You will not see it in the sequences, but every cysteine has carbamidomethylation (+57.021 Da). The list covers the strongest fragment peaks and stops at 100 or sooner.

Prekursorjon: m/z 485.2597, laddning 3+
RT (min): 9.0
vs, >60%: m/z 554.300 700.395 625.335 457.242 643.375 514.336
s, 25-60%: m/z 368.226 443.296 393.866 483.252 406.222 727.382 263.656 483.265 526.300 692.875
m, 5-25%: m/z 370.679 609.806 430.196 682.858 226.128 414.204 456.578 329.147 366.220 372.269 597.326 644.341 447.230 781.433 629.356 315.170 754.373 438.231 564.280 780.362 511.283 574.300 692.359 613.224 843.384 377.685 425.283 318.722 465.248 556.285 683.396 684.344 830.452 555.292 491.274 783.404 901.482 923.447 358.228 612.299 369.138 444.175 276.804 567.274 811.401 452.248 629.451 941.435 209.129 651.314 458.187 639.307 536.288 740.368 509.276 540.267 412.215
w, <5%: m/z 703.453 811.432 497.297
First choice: APKADAAEGEAAKPK 99%
Mass error: +0.0 ppm | Matched intensity: 47% | Cleavages seen: 8 of 14 | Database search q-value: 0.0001 | Taxon: Brucella abortus | Precursor neutral mass: 1452.757 Da | Order not fixed by the main ion series: A1-A4, A12-K15
Peak annotations: 554.300 = b6; 700.395 = y7; 625.335 = b7; 643.375 = y6; 514.336 = y5; 368.226 = b4; 443.296 = y4; 483.252 = b5; 406.222 = y8-H2O^2; 727.382 = parent^2; 526.300 = a6; 682.858 = y14-H2O^2; 329.147 = int(ADAA); 754.373 = b8; 377.685 = b8^2; 425.283 = y4-H2O; 465.248 = b5-H2O; 811.401 = b9; 536.288 = b6-H2O; 412.215 = int(PKAD); 811.432 = y8-H2O

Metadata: The material is from Brucella abortus. The sample: material: cell lysate; extract: Strep-tag affinity pull-down of MpcA (MagStrep XT beads). Protease: trypsin. Note that the instrument was timsTOF Pro.